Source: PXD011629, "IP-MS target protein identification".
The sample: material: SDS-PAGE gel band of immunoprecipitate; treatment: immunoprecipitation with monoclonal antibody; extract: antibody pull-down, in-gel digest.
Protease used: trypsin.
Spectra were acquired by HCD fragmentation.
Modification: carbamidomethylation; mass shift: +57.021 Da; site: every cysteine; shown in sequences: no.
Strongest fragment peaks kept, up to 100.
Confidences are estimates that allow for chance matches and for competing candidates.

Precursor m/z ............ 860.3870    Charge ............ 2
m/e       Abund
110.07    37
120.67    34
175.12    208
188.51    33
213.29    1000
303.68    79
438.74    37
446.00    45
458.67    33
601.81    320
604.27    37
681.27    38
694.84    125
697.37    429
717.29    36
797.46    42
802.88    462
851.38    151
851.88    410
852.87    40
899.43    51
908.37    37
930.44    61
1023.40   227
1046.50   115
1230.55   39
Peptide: DSEADRFSDSHNALR, probability 99%
Elemental formula: C69H106N24O28 | Theoretical neutral mass: 1718.7608 Da | Precursor mass error: -0.8 ppm | Explained intensity: 63% | Bonds covered: 9 of 14 | Neutral mass: 1718.759 Da | Residues the ladder does not order: S2-E3, A4-D5, S10-N12, A13-L14
Assignments:
y1	175.12
y6	697.37
y8	899.43
y9	1046.50
y10^2+	601.81
y12^2+	694.84
y14^2+	802.88
b8	908.37
b9	1023.40
b12^2+	681.27
precursor-H2O^2+	851.38
precursor-NH3^2+	851.88
H immonium	110.07